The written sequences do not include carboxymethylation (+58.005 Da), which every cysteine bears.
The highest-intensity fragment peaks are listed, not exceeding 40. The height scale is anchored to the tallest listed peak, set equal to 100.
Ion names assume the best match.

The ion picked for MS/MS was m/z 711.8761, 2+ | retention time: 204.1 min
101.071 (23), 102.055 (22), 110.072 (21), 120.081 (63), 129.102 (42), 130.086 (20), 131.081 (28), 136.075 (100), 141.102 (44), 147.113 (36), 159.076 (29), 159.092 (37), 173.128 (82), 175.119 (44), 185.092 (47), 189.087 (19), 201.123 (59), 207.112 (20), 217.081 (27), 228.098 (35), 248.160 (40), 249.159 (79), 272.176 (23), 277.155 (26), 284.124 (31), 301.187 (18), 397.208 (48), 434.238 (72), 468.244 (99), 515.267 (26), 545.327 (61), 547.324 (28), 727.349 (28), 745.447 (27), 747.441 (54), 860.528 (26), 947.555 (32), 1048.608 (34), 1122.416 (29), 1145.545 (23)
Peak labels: imm. E 102.055; y1-H2O 129.102; y1-NH3 130.086; a2 131.081; y1 147.113; b2 159.076; imm. W 159.092; b3-H2O 228.098; y2 248.160; y3 434.238; y4 547.324; y6 747.441; y7 860.528; y8 947.555; y9 1048.608
Candidate: ASSETSISLIWTK
Probability: 99%
Calculated monoisotopic mass: 1421.7402 Da
Matched intensity: 33%
Bonds covered: 9 of 12
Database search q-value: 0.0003
Observed mass: 1421.738 Da
Order taken from the database: A1-S2, S3-E4, S8-L9

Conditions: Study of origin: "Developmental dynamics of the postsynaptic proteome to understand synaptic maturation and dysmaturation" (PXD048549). The study's record names Callithrix jacchus and Mus musculus. enzyme=trypsin. Note that the data were acquired on Q Exactive HF-X with HCD fragmentation.